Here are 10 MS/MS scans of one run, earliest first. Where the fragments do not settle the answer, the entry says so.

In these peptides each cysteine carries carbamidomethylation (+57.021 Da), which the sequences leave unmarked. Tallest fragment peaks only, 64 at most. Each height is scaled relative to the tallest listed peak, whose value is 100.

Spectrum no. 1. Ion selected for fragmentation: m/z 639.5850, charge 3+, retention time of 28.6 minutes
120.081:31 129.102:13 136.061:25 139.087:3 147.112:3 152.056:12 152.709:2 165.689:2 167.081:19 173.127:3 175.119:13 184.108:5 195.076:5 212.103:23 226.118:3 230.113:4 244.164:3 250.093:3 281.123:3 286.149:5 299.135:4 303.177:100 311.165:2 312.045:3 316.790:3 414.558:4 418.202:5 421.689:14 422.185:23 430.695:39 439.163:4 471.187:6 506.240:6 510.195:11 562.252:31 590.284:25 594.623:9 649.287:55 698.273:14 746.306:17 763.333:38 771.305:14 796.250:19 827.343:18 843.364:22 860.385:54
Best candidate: STSHTS(ph)DFNPNSGSDQR, very low, 25% / STS(ph)HTSDFNPNSGSDQR, very low, 25% / STSHT(ph)SDFNPNSGSDQR, very low, 20% / S(ph)TSHTSDFNPNSGSDQR, very low, 15%
Source protein: Ataxin-2 (ATXN2, Q99700); Location: 528-544
Peak labels, assuming the first:
* 120.081 = F immonium
* 175.119 = y1
* 184.108 = internal NP-CO
* 212.103 = internal NP
* 281.123 = internal PNS-H2O
* 286.149 = y2-NH3
* 299.135 = internal PNS
* 303.177 = y2
* 418.202 = y3
* 421.689 = y8-H2O^2
* 422.185 = y8-NH3^2
* 430.695 = y8^2
* 562.252 = y5
* 649.287 = y6
* 698.273 = b7-H3PO4
* 746.306 = y7-NH3
* 763.333 = y7
* 796.250 = b7
* 843.364 = y8-NH3
* 860.385 = y8

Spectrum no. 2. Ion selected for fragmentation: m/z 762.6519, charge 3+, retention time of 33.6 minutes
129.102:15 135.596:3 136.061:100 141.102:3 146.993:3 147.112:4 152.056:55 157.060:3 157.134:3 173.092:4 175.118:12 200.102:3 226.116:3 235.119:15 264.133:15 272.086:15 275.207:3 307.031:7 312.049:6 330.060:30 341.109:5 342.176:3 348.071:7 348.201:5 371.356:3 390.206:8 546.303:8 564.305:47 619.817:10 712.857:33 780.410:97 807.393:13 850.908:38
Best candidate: SS(ph)DSESNENEPHLPHGVSQR, low, 55% / S(ph)SDSESNENEPHLPHGVSQR, very low, 35% / SSDS(ph)ESNENEPHLPHGVSQR, very low, 5%
Source protein: Zinc phosphodiesterase ELAC protein 2 (ELAC2, Q9BQ52); Location: 212-231
Peak labels, assuming the first:
* 157.060 = b2-H3PO4
* 175.118 = y1
* 235.119 = internal PH
* 272.086 = b3-H3PO4
* 342.176 = y6^2
* 348.201 = internal PHL
* 390.206 = y3
* 546.303 = y5
* 564.305 = y10^2
* 619.817 = y11-H2O^2
* 780.410 = y7
* 807.393 = y14^2
* 850.908 = y15^2

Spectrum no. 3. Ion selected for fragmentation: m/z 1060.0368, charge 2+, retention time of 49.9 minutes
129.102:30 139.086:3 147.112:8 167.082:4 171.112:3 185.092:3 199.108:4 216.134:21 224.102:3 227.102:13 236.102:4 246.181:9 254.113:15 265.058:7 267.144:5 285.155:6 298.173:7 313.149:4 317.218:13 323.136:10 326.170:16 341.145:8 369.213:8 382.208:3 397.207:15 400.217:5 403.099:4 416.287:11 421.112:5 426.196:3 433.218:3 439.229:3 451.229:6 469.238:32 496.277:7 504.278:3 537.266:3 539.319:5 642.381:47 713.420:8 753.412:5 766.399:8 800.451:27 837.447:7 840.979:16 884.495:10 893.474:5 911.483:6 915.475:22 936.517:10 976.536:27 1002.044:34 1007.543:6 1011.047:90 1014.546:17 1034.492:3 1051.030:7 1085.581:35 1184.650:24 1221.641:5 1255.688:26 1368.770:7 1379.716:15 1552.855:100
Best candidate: S(ph)PSSKPSLAVAVDSAPEVAVK, high, 98%
Elemental formula: C89H152N23O34P; Source protein: Pre-mRNA-processing factor 17 (CDC40, O60508); Location: 43-63
Peak labels:
* 129.102 = y1-H2O
* 147.112 = y1
* 167.082 = b2-H3PO4
* 171.112 = internal AV
* 185.092 = internal PS
* 199.108 = internal PE-CO
* 216.134 = internal SK
* 227.102 = internal PE
* 246.181 = y2
* 254.113 = b3-H3PO4
* 265.058 = b2
* 298.173 = internal PSL
* 317.218 = y3
* 326.170 = internal PEV
* 341.145 = b4-H3PO4
* 369.213 = internal PSLA
* 397.207 = internal APEV
* 400.217 = internal PSSK
* 416.287 = y4
* 421.112 = b4-H2O
* 469.238 = b5-H3PO4
* 496.277 = internal PEVAV
* 504.278 = b11-H3PO4^2
* 539.319 = internal PSLAVA
* 642.381 = y6
* 713.420 = y7
* 800.451 = y8
* 837.447 = b9-H3PO4
* 840.979 = y17^2
* 884.495 = y18^2
* 915.475 = y9
* 936.517 = b10-H3PO4
* 976.536 = y20^2
* 1007.543 = b11-H3PO4
* 1011.047 = parent-H3PO4^2
* 1014.546 = y10
* 1034.492 = b10
* 1051.030 = parent-H2O^2
* 1085.581 = y11
* 1184.650 = y12
* 1221.641 = b13-H3PO4
* 1255.688 = y13
* 1368.770 = y14
* 1379.716 = b15-H3PO4
* 1552.855 = y16

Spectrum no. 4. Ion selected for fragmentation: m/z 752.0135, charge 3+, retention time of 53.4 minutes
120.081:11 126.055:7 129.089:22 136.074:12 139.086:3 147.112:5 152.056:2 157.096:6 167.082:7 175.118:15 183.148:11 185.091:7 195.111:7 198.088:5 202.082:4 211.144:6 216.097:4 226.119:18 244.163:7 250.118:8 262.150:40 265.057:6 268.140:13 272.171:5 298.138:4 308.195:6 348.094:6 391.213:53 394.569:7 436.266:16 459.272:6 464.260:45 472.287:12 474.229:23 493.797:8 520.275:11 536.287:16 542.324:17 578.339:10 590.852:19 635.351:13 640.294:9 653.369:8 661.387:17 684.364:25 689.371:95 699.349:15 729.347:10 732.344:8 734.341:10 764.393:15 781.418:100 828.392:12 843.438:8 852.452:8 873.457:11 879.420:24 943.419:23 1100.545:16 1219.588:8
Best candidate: (pyro)-QRPVPQPSS(ph)ASLDEYTLM(ox)R, low, 60% / (pyro)-QRPVPQPSSAS(ph)LDEYTLM(ox)R, very low, 35%
Source protein: Insulin receptor substrate 2 (IRS2, Q9Y4H2); Location: 584-602
Peak labels, assuming the first:
* 136.074 = Y immonium
* 175.118 = y1
* 268.140 = b2
* 436.266 = a4
* 464.260 = b4
* 472.287 = y4-CH4SO
* 536.287 = y4
* 635.351 = y5-CH4SO
* 689.371 = b6
* 699.349 = y5
* 729.347 = b14-H3PO4^2
* 734.341 = y13-H3PO4^2
* 764.393 = y6-CH4SO
* 828.392 = y6
* 873.457 = b8
* 879.420 = y7-CH4SO
* 943.419 = y7
* 1100.545 = b11-H3PO4

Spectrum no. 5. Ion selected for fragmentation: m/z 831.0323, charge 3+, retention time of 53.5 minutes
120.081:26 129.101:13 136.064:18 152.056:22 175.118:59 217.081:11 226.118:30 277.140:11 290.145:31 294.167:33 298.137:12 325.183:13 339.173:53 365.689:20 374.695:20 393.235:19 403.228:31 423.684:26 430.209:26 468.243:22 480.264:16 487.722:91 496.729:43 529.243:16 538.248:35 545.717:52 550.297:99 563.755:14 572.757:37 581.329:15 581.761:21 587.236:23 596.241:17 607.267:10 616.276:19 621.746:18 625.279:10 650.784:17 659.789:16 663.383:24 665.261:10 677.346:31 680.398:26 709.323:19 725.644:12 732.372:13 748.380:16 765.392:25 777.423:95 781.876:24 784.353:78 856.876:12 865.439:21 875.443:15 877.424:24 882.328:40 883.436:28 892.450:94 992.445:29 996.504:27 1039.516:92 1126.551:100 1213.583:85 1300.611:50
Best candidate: HRVSS(ph)QAEDTSSSFDNLFIDR, fairly high, 85% / HRVS(ph)SQAEDTSSSFDNLFIDR, very low, 10%
Elemental formula: C101H156N31O41P; Source protein: DNA-directed RNA polymerase II subunit GRINL1A (POLR2M, P0CAP2); Location: 175-195
Peak labels, assuming the first:
* 120.081 = F immonium
* 175.118 = y1
* 217.081 = internal DT
* 277.140 = b2-NH3
* 290.145 = y2
* 294.167 = b2
* 339.173 = b6-H3PO4^2
* 374.695 = b7-H3PO4^2
* 393.235 = b3
* 403.228 = y3
* 423.684 = b7^2
* 480.264 = b4
* 496.729 = b9-H3PO4^2
* 545.717 = b9^2
* 550.297 = y4
* 587.236 = b10-H2O^2
* 596.241 = b10^2
* 663.383 = y5
* 677.346 = b6-H3PO4
* 748.380 = b7-H3PO4
* 777.423 = y6
* 877.424 = b8-H3PO4
* 892.450 = y7
* 992.445 = b9-H3PO4
* 1039.516 = y8
* 1126.551 = y9
* 1213.583 = y10
* 1300.611 = y11

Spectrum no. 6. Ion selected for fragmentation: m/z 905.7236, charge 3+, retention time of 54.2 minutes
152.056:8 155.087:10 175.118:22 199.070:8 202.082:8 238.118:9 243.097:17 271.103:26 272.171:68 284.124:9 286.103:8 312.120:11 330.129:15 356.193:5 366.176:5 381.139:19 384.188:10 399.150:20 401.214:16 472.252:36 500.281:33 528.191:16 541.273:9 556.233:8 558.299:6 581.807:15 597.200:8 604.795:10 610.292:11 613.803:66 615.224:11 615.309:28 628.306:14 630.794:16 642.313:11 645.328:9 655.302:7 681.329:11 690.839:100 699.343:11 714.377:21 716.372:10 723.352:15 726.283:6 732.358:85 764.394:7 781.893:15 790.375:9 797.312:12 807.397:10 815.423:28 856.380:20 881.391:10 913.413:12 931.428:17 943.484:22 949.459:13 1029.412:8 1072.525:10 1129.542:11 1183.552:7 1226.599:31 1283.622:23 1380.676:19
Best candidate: SNS(ph)IDGSNVTVT(ph)PGPGEQTVDVEPR, medium, 65% / SNSIDGS(ph)NVTVT(ph)PGPGEQTVDVEPR, very low, 25% / S(ph)NSIDGSNVTVT(ph)PGPGEQTVDVEPR, very low, 5%
Source protein: Transcriptional-regulating factor 1 (TRERF1, Q96PN7); Location: 756-780
Peak labels, assuming the first:
* 175.118 = y1
* 202.082 = b2
* 271.103 = b3-H3PO4
* 272.171 = y2
* 284.124 = internal PGE
* 384.188 = b4-H3PO4
* 401.214 = y3
* 500.281 = y4
* 556.233 = b6-H3PO4
* 604.795 = y11-H2O^2
* 613.803 = y11^2
* 615.309 = y5
* 642.313 = y12^2
* 690.839 = y13^2
* 714.377 = y6
* 732.358 = y14-H3PO4^2
* 781.893 = y15-H3PO4^2
* 815.423 = y7
* 856.380 = b9-H3PO4
* 943.484 = y8
* 1072.525 = y9
* 1129.542 = y10
* 1226.599 = y11
* 1283.622 = y12
* 1380.676 = y13

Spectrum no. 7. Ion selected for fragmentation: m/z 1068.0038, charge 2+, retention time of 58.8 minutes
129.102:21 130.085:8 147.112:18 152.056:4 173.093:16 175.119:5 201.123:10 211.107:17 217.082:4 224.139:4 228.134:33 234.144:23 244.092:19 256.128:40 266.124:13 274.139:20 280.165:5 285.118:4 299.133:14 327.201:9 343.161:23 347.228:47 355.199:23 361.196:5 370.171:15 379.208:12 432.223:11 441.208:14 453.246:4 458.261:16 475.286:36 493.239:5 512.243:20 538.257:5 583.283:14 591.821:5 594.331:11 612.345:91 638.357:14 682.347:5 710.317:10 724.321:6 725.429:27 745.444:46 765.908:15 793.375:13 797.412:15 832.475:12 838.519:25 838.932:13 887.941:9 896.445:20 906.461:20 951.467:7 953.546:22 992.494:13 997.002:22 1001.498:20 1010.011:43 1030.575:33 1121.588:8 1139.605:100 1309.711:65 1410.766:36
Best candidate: VQDTS(ph)NTGLGEDIIHQLSK, medium, 75% / VQDT(ph)SNTGLGEDIIHQLSK, very low, 20% / VQDTSNT(ph)GLGEDIIHQLSK, very low, 5%
Source protein: WD repeat-containing protein 75 (WDR75, Q8IWA0); Location: 792-810
Peak labels, assuming the first:
* 129.102 = y1-H2O
* 130.085 = y1-NH3
* 147.112 = y1
* 201.123 = internal LS
* 211.107 = b2-NH3
* 217.082 = internal DT
* 228.134 = b2
* 234.144 = y2
* 244.092 = internal QD
* 266.124 = internal HQ
* 343.161 = b3
* 347.228 = y3
* 379.208 = internal IHQ
* 458.261 = y4-NH3
* 475.286 = y4
* 594.331 = y5-H2O
* 612.345 = y5
* 725.429 = y6
* 797.412 = y15-H3PO4^2
* 838.519 = y7
* 953.546 = y8
* 1121.588 = y10-H2O
* 1139.605 = y10
* 1309.711 = y12
* 1410.766 = y13

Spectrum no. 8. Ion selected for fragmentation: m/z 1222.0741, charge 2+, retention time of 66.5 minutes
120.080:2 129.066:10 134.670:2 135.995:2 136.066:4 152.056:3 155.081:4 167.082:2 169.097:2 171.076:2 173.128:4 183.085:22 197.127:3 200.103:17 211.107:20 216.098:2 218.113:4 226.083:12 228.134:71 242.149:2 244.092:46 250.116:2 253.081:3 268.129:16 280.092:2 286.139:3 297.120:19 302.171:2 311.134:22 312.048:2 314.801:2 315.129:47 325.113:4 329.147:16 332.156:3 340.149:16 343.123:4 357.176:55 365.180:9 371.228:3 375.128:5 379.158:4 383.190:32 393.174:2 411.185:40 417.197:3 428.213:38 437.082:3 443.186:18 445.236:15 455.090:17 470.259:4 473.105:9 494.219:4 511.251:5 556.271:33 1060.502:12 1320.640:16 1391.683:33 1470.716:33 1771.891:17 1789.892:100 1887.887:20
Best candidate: LNEAQPSTIATSMRDS(ph)LIDSLT, very low, 35% / LNEAQPSTIATS(ph)MRDSLIDSLT, very low, 20% / LNEAQPSTIATSMRDSLIDS(ph)LT, very low, 20% / LNEAQPSTIAT(ph)SMRDSLIDSLT, very low, 5%
Source protein: Eukaryotic translation initiation factor 6 (EIF6, P56537); Location: 224-245
Peak labels, assuming the first:
* 200.103 = internal AQ
* 211.107 = b2-NH3
* 216.098 = internal NE-CO
* 226.083 = internal NE-H2O
* 228.134 = b2
* 244.092 = internal NE
* 268.129 = internal PST-H2O
* 286.139 = internal PST
* 297.120 = internal NEA-H2O
* 302.171 = y3-H2O
* 311.134 = internal EAQ-H2O
* 315.129 = internal NEA
* 329.147 = internal EAQ
* 340.149 = b3-NH3
* 357.176 = b3
* 411.185 = b4-NH3
* 417.197 = y4-H2O
* 428.213 = b4
* 443.186 = internal NEAQ
* 470.259 = internal PSTIA
* 556.271 = b5
* 1320.640 = y12-H3PO4
* 1391.683 = y13-H3PO4
* 1789.892 = y17-H3PO4
* 1887.887 = y17

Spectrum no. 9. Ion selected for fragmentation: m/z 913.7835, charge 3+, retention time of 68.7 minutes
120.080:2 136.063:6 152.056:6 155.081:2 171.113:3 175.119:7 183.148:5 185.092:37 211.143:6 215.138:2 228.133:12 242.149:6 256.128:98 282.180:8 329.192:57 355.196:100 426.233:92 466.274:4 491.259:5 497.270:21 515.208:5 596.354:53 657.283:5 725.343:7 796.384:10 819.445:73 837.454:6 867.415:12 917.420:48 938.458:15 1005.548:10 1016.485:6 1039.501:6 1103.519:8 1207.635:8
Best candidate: (ac)-AAAVAAPLAAGGEEAAATTSVPGS(ph)PGLPGR, fairly high, 90%
Elemental formula: C114H188N33O43P; Source protein: Leucine-rich repeat and calponin homology domain-containing protein 4 (LRCH4, O75427); Location: 2-31
Peak labels:
* 155.081 = internal PG
* 171.113 = internal AV
* 175.119 = y1
* 183.148 = internal PL-CO
* 185.092 = b2
* 211.143 = internal PL
* 228.133 = a3
* 242.149 = internal AAV
* 256.128 = b3
* 282.180 = internal APL
* 329.192 = y3
* 355.196 = b4
* 426.233 = b5
* 497.270 = b6
* 596.354 = y6
* 819.445 = y9-H3PO4
* 917.420 = y9
* 1005.548 = y11-H3PO4
* 1016.485 = y10
* 1103.519 = y11
* 1207.635 = y13-H3PO4

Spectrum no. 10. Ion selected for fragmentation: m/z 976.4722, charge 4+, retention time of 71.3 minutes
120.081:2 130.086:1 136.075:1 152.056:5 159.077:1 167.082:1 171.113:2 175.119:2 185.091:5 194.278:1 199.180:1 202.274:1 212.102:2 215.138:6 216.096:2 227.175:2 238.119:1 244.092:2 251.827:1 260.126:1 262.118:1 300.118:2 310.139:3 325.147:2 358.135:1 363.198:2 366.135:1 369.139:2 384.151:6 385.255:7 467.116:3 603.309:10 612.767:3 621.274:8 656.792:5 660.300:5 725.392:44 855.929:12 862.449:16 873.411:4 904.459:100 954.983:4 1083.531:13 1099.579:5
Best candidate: LLPNGDYLNVS(ph)PSDAVTTGTPPDFFSAALHPGGEPLR, low, 50% / LLPNGDYLNVSPS(ph)DAVTTGTPPDFFSAALHPGGEPLR, very low, 15% / LLPNGDYLNVSPSDAVT(ph)TGTPPDFFSAALHPGGEPLR, very low, 10% / LLPNGDYLNVSPSDAVTT(ph)GTPPDFFSAALHPGGEPLR, very low, 5%
Source protein: Insulin receptor substrate 2 (IRS2, Q9Y4H2); Location: 760-796
Peak labels, assuming the first:
* 120.081 = F immonium
* 136.075 = Y immonium
* 159.077 = internal TG
* 167.082 = internal PS-H2O
* 171.113 = internal AV
* 175.119 = y1
* 185.091 = internal PS
* 199.180 = a2
* 212.102 = internal PN
* 227.175 = b2
* 244.092 = internal GGE
* 260.126 = internal TTG
* 300.118 = internal PSD
* 310.139 = internal PPD
* 363.198 = y7^2
* 384.151 = internal PNGD
* 385.255 = y3
* 467.116 = internal S(ph)PSD
* 603.309 = y17^3
* 660.300 = internal PNGDYL
* 725.392 = y7
* 855.929 = y16^2
* 862.449 = y8
* 904.459 = y17^2
* 954.983 = y18^2
* 1099.579 = b10

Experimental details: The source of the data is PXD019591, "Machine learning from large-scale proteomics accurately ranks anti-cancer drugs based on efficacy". Taxonomy: Homo sapiens. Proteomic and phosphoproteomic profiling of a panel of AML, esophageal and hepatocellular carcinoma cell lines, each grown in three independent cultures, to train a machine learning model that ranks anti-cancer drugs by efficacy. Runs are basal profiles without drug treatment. Sample conditions: material: cancer cell line. The peptides come from proteins digested with trypsin. Acquisition instrument: Q Exactive Plus.